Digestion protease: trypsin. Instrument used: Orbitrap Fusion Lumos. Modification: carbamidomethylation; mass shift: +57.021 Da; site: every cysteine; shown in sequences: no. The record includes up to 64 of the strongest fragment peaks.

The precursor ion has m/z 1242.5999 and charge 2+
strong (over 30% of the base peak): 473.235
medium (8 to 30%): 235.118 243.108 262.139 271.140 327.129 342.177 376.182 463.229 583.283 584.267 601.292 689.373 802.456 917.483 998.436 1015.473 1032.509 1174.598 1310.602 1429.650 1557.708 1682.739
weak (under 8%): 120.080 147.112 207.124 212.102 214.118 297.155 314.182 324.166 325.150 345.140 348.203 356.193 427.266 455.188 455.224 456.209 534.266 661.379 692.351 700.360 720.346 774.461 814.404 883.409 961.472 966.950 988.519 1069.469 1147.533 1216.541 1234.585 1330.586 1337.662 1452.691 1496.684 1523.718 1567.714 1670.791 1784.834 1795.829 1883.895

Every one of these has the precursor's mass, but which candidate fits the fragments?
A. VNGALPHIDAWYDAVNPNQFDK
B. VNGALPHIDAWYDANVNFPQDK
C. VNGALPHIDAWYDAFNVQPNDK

VNGALPHIDAWYDAFNVQPNDK, choice C. b and y ion matches: 23 for A, 23 for B and 31 for C.

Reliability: 0.99
Identified fragments: 120.080: imm(F); 147.112: y1+; 207.124: int. PH-CO; 212.102: int. PN; 214.118: b2+; 235.118: int. PH; 243.108: int. NGA; 262.139: y2+; 271.140: b3+; 314.182: a4+; 324.166: b4-H2O+; 325.150: b4-NH3+; 327.129: int. PND; 342.177: b4+; 348.203: int. LPH; 356.193: int. NGAL; 376.182: y3+; 455.188: int. QPND; 455.224: y4-H2O+; 456.209: y4-NH3+; 463.229: int. PHID; 473.235: y4+; 534.266: int. PHIDA; 583.283: y5-H2O+; 584.267: y5-NH3+; 601.292: y5+; 661.379: a7+; 689.373: b7+; 700.360: y6+; 720.346: int. PHIDAW; 774.461: a8+; 802.456: b8+; 814.404: y7+; 917.483: b9+; 961.472: y8+; 966.950: y16++; 988.519: b10+; 1015.473: y17++; 1032.509: y9+; 1147.533: y10+; 1174.598: b11+; 1310.602: y11+; 1337.662: b12+; 1452.691: b13+; 1496.684: y12+; 1523.718: b14+; 1567.714: y13+; 1670.791: b15+; 1682.739: y14+; 1784.834: b16+; 1795.829: y15+; 1883.895: b17+